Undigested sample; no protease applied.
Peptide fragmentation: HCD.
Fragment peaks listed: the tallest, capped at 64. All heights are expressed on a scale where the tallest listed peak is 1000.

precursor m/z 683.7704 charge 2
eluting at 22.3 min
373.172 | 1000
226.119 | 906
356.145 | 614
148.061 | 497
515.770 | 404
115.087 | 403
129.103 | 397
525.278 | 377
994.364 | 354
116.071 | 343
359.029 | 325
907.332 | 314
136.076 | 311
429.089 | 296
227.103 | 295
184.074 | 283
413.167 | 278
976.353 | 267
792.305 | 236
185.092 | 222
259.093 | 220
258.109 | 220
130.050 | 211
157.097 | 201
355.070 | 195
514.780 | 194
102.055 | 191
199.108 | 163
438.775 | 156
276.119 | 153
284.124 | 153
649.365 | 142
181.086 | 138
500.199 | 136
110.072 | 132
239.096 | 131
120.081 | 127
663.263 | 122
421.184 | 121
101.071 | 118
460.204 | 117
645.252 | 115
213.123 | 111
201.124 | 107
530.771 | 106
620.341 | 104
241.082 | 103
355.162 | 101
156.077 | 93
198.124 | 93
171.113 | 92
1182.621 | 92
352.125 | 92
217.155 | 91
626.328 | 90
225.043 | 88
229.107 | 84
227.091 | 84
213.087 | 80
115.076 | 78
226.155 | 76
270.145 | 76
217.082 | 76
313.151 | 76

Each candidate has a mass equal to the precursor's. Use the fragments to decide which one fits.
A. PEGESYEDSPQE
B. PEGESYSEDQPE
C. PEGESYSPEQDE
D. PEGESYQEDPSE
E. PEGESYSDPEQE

Best fit: A
Compare the matched b and y ions: 12 for A, 8 for B, 6 for C, 6 for D and 7 for E.

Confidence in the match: near certain
Fragment matches: {"101.071": "imm(Q)", "102.055": "imm(E)", "130.050": "y1-H2O+", "136.076": "imm(Y)", "148.061": "y1+", "157.097": "int SP-CO", "185.092": "int SP", "198.124": "int PQ-CO", "199.108": "a2+", "217.082": "int ES", "226.119": "int PQ", "227.103": "b2+", "258.109": "y2-H2O+", "259.093": "y2-NH3+", "276.119": "y2+", "284.124": "b3+", "313.151": "int SPQ", "355.162": "y3-H2O+", "356.145": "y3-NH3+", "373.172": "y3+", "413.167": "b4+", "460.204": "y4+", "500.199": "b5+", "645.252": "b6-H2O+", "663.263": "b6+", "792.305": "b7+", "907.332": "b8+", "976.353": "b9-H2O+", "994.364": "b9+"}